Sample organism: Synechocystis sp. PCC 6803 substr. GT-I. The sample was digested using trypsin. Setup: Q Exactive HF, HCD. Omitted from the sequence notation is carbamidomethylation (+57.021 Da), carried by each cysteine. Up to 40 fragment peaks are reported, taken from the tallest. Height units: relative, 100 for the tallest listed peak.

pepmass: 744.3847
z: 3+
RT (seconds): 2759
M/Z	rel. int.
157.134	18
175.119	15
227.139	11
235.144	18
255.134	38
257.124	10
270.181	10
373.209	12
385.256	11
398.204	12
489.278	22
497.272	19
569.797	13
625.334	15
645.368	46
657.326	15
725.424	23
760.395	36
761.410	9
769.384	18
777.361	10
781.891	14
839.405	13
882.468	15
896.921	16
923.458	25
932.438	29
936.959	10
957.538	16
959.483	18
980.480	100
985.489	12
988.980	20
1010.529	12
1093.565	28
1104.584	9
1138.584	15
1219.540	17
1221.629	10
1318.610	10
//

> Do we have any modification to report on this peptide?
Negative.

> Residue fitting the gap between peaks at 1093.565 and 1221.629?
Peak-to-peak difference 128.064; matches glutamine (Q), residue mass 128.059.

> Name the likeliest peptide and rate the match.
PAGTAVQSGLQQLGYDGVSQVR - confident

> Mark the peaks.
y9 at 980.480; y6 at 645.368; y7 at 760.395; y10 at 1093.565; y8 at 923.458; y4 at 489.278; b6 at 497.272; b9 at 769.384; b10 at 882.468; b12 at 1138.584; b7 at 625.334; y1 at 175.119; b11 at 1010.529; b5 at 398.204; y11 at 1221.629; QQ internal at 257.124

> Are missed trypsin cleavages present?
Count: 0.

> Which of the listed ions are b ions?
b5, b6, b7, b9, b10, b11 and b12.